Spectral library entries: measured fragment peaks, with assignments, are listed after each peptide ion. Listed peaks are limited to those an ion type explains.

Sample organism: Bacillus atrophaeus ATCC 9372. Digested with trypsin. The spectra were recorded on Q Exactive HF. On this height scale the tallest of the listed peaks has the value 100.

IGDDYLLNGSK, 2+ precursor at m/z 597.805
84.081 ... 21 imm. K-NH3
86.097 ... 100 imm. L/I
129.102 ... 44 y(1)-H2O
130.086 ... 7 y(1)-NH3
136.075 ... 16 imm. Y
143.117 ... 15 a(2)
147.112 ... 13 y(1)
171.112 ... 8 b(2)
405.210 ... 8 y(4)
518.286 ... 8 y(5)
588.792 ... 13 precursor-H2O^2
631.374 ... 5 y(6)
909.470 ... 6 y(8)
1081.501 ... 17 y(10)
Probability: 0.99

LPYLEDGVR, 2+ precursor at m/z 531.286
84.045 ... 18 imm. E-H2O
86.097 ... 100 imm. L/I
88.040 ... 6 imm. D
102.055 ... 11 imm. E
136.076 ... 30 imm. Y
175.118 ... 10 y(1)
183.150 ... 8 a(2)
211.144 ... 4 b(2)
331.211 ... 4 y(3)
474.744 ... 15 y(8)^2
575.281 ... 6 y(5)
688.364 ... 16 y(6)
851.424 ... 14 y(7)
887.445 ... 5 b(8)
948.461 ... 5 y(8)
Probability: 0.99

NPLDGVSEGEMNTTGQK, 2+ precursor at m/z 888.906
212.103 ... 20 b(2)
308.157 ... 37 b(3)-NH3
325.187 ... 23 b(3)
332.190 ... 21 y(3)
433.243 ... 19 y(4)
440.212 ... 34 b(4)
497.238 ... 18 b(5)
965.425 ... 35 y(9)
1094.475 ... 26 y(10)
1181.513 ... 100 y(11)
1337.584 ... 64 y(13)
1452.614 ... 56 y(14)
Probability: 0.99

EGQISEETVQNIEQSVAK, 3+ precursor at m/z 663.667
147.113 ... 22 y(1)
169.061 ... 16 b(2)-H2O
171.113 ... 12 internal-VA
186.086 ... 16 internal-GQ
189.086 ... 13 internal-SE-CO
200.138 ... 26 y(2)-H2O
201.123 ... 15 y(2)-NH3
217.082 ... 18 internal-SE
218.149 ... 27 y(2)
297.119 ... 100 b(3)-H2O
315.129 ... 41 b(3)
404.249 ... 26 y(4)
410.201 ... 20 b(4)-H2O
532.307 ... 24 y(5)
643.337 ... 25 y(6)-H2O
661.348 ... 99 y(6)
774.429 ... 27 y(7)
856.371 ... 21 b(8)-H2O
874.381 ... 23 b(8)
888.471 ... 56 y(8)
999.507 ... 50 y(9)-NH3
1016.524 ... 37 y(9)
Probability: 0.99

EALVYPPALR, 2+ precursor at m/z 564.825
84.045 ... 18 imm. E-H2O
86.097 ... 100 imm. L/I
102.055 ... 11 a(1)
136.076 ... 25 imm. Y
173.092 ... 6 a(2)
175.118 ... 35 y(1)
183.076 ... 7 b(2)-H2O
201.086 ... 16 b(2)
314.170 ... 13 b(3)
359.237 ... 10 y(3)
553.344 ... 39 y(5)
555.815 ... 87 precursor-H2O^2
716.411 ... 37 y(6)
815.468 ... 12 y(7)
Probability: 0.99